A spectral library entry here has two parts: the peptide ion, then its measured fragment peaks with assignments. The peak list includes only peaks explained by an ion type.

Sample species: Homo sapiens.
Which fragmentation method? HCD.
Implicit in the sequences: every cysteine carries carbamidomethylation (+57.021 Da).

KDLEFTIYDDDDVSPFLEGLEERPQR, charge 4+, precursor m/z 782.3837
120.082 (12.1) [imm. F]
136.077 (44.4) [imm. Y]
157.098 (1.9) [int(SP-CO)]
175.120 (5.8) [y1]
185.093 (1.9) [int(SP)]
187.072 (4.2) [int(EG)]
187.109 (1.8) [int(VS)]
187.145 (2.3) [int(TI-CO)]
203.067 (2.3) [int(DD-CO)]
215.141 (2.3) [int(TI)]
217.135 (7.0) [int(PF-CO)]
226.119 (1.8) [b2-H2O]
229.120 (2.1) [int(DL)]
231.062 (8.6) [int(DD)]
243.134 (1.7) [int(LE)]
244.131 (5.1) [b2]
245.131 (5.9) [int(PF)]
251.105 (4.7) [int(YD-CO)]
279.099 (8.9) [int(YD)]
343.195 (2.0) [y5 2+]
346.089 (9.2) [int(DDD)]
357.215 (4.6) [b3]
392.185 (1.8) [int(IYD)]
394.126 (5.2) [int(YDD)]
400.231 (7.5) [y3]
461.116 (5.9) [int(DDDD)]
486.262 (7.9) [b4]
490.930 (13.3) [y12 3+]
492.768 (11.5) [y8 2+]
509.153 (4.7) [int(YDDD)]
519.942 (2.6) [y13 3+]
556.336 (5.0) [y4]
557.288 (5.8) [y9 2+]
613.833 (14.6) [y10 2+]
615.316 (2.4) [b5-H2O]
633.327 (13.6) [b5]
685.370 (5.7) [y5]
687.367 (15.4) [y11 2+]
716.364 (9.7) [b6-H2O]
727.378 (2.6) [y12-NH3 2+]
734.374 (18.2) [b6]
735.892 (77.4) [y12 2+]
770.402 (3.8) [y13-H2O 2+]
779.408 (100.0) [y13 2+]
797.401 (2.1) [y6-NH3]
819.468 (1.9) [a7]
828.945 (28.4) [y14 2+]
829.446 (41.5) [b7-H2O]
847.461 (37.3) [b7]
886.459 (18.3) [y15 2+]
886.958 (25.8) [y15 2+ iso1]
943.969 (18.8) [y16 2+]
967.508 (4.4) [y8-NH3]
984.533 (2.5) [y8]
992.487 (2.6) [y17-H2O 2+]
1001.484 (18.5) [y17 2+]
1010.530 (7.7) [b8]
1050.493 (5.5) [y18-NH3 2+]
1059.000 (23.7) [y18 2+]
1096.549 (4.5) [y9-NH3]
1125.544 (4.2) [b9]
1140.533 (10.7) [y19 2+]
1141.029 (19.1) [y19 2+ iso1]
1470.644 (9.2) [b12]
How sure: 99%